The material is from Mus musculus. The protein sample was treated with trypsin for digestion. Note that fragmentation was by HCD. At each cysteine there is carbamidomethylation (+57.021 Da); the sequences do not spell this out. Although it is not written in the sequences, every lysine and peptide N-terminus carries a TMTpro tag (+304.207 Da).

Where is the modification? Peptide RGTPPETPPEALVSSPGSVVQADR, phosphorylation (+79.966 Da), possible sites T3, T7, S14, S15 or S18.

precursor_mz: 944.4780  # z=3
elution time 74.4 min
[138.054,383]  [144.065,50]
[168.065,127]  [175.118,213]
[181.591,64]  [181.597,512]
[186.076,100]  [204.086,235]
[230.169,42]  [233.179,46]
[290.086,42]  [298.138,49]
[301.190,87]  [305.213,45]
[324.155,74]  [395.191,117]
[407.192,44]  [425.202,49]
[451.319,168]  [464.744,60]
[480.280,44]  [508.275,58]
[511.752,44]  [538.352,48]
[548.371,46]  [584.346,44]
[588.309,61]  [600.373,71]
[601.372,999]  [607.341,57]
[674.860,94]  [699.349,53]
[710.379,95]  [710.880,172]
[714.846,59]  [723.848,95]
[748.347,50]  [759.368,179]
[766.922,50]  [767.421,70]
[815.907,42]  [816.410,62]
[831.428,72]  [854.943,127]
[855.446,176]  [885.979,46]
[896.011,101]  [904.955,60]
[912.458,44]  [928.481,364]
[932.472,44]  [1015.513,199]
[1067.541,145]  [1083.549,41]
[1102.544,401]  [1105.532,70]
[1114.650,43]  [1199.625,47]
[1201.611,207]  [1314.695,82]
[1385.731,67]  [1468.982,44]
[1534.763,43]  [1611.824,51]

The modification lies on T3, hence RGT[Phospho]PPETPPEALVSSPGSVVQADR. T3 fits b6 2+ at 511.752 and b3 at 699.349; the alternative, T7, fails to. b11 2+ at 759.368, y11 at 1102.544 and y12 at 1201.611 can be matched with the modification on T3, but not with it on S14. ion(s): y10 at 1015.513, y11 at 1102.544 and y12 at 1201.611 | fits: T3 | does not fit: S15.

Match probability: 99%
Interpreted peaks: 175.118: y1, 588.309: y5, 831.428: y8, 928.481: y9, 464.744: y9 2+, 1015.513: y10, 1102.544: y11, 1201.611: y12, 1314.695: y13, 1385.731: y14, 1611.824: y16, 854.943: y17 2+, 699.349: b3, 511.752: b6 2+, 723.848: b10 2+, 759.368: b11 2+, 815.907: b12 2+, 601.372: b3-H3PO4, 301.190: b3-H3PO4 2+, 1105.532: b7-H2O, 674.860: b10-H3PO4 2+, 714.846: b10-H2O 2+, 710.379: b11-H3PO4 2+, 766.922: b12-H3PO4 2+, 298.138: PEA internal, 324.155: PPE internal, 395.191: PPEA internal, 425.202: PPET internal, 508.275: PPEAL internal, 607.341: PPEALV internal, 305.213: tag ion, 767.421: b12-H3PO4 2+ M+1, 816.410: b12 2+ M+1, 855.446: y17 2+ M+1